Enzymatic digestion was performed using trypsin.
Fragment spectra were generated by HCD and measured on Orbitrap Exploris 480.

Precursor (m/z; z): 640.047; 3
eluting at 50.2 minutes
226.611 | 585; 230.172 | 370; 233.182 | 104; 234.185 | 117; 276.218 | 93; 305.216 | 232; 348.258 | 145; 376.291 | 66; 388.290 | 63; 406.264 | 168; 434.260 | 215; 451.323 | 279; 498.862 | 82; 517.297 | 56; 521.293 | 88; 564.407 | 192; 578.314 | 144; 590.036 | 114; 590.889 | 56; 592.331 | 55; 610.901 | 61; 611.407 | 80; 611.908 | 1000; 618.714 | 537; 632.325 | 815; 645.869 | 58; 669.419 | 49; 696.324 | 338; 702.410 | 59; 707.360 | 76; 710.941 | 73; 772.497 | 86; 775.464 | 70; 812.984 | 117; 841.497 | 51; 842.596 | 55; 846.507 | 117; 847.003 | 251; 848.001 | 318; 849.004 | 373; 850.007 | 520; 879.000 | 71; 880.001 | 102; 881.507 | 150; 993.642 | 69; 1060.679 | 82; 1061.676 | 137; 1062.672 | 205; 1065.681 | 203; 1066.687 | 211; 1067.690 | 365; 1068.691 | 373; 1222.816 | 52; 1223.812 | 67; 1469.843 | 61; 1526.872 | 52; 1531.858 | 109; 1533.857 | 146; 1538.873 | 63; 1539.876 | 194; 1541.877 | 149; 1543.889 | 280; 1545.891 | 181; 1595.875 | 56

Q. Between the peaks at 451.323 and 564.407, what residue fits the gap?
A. The gap amounts to 113.084; the matching residue is leucine or isoleucine (L/I) at residue mass 113.084.

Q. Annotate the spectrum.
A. 451.323: y1 +K[TMTpro]; 564.407: y2 +L; 498.862: y3^2+ +K[TMTpro]; 1222.816: y5 +PE; 611.908: y5^2+; 669.419: y6^2+ +D; 434.260: b1 +[TMTpro]-E; 696.324: b3 +M[Oxidation]D; 517.297: b2-CH4SO; 632.325: b3-CH4SO; 406.264: a1; 618.714: precursor-CH4SO^3+; 772.497: internal PEK[TMTpro]L; 305.216: whole tag; 1223.812: y5 13C

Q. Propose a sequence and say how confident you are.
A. [TMTpro]-EM[Oxidation]DPEK[TMTpro]LK[TMTpro] - 0.99

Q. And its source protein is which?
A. Auxilin (Dnajc6, Q80TZ3), residues 839 to 846.